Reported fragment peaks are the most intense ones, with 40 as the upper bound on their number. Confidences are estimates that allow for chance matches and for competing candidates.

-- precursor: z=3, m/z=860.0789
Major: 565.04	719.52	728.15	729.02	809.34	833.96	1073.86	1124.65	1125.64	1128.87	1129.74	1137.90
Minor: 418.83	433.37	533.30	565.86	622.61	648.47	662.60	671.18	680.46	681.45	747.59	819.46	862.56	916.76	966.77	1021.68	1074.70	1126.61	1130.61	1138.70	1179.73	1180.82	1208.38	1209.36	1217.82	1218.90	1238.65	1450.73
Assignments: 533.30 y4+ | 680.46 y5+ +F | 418.83 y6++ +R | 565.04 y8++ +YE | 622.61 y9++ +D | 671.18 y10++ +P | 728.15 y11++ +N | 916.76 y14++ +DFD | 1073.86 y17++ +SQV | 433.37 b1+ +(+304.21)-Q | 648.47 b3+ +SQ | 747.59 b4+ +V | 862.56 b5+ +D | 1124.65 b7+ +FD | 1238.65 b8+ +N | 1450.73 b10+ +PD | 819.46 y6-NH3+ | 719.52 a4+ or y11-NH3++ | 1128.87 b16++ or y8+ | 681.45 y5+ iso1 | 1125.64 b7+ iso1
Suggested sequence: (+304.21)-QSQVDFDNPDYERFPNFR [very high, 99%]
Modifications: an iTRAQ 8-plex tag on the N-terminus
Chemical formula: C108[13C]7H164N31[15N]O36
Intensity explained: 68%
Bond coverage: 11 of 17
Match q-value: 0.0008
From protein: Hypoxia inducible factor 1 subunit alpha inhibitor (Hif1an, B0BNG5)
Position in protein: 269-286
Observed mass: 2577.215 Da
Order not shown by the fragments: S2-Q3, F6-D7, Y11-E12, P15-R18

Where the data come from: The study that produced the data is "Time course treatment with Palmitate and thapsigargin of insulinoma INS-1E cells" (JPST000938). Taxonomy: Rattus rattus. Experimental condition: material: INS-1E insulinoma cells; strain: INS-1E. Enzyme: trypsin. Mass spectrometer LTQ Orbitrap Velos, fragmentation CID. Fragment m/z values are accurate only to about 0.5.